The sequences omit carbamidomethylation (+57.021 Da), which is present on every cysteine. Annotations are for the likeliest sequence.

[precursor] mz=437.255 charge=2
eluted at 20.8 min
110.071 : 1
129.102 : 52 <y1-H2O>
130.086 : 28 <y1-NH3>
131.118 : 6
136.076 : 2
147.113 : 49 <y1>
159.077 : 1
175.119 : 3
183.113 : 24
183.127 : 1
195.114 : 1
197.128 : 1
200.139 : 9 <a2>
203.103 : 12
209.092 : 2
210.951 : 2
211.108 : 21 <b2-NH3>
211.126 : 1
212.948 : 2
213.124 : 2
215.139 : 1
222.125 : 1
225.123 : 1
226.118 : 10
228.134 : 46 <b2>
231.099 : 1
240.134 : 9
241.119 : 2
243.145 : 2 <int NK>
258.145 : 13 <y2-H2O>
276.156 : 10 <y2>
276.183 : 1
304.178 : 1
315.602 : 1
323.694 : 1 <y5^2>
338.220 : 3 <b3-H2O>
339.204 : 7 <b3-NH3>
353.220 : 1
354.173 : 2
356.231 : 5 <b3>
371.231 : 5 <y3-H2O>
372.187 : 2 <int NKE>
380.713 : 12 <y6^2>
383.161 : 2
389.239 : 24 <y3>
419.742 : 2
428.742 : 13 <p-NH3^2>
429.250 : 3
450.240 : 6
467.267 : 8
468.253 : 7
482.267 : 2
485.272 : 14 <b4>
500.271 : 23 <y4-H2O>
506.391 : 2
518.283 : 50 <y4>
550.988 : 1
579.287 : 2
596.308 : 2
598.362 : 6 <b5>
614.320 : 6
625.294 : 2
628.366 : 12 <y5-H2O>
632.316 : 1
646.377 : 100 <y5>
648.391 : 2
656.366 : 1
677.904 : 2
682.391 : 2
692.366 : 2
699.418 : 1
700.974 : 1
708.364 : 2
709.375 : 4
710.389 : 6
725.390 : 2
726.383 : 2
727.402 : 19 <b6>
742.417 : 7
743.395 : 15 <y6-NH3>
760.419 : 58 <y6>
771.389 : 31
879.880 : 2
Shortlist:
1) LNKELEK, moderate
2) INKELEK, very low
The I/L forms fit the peaks equally well.

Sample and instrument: The sample was prepared from Homo sapiens. enzyme=trypsin. Ion dissociation was performed by HCD.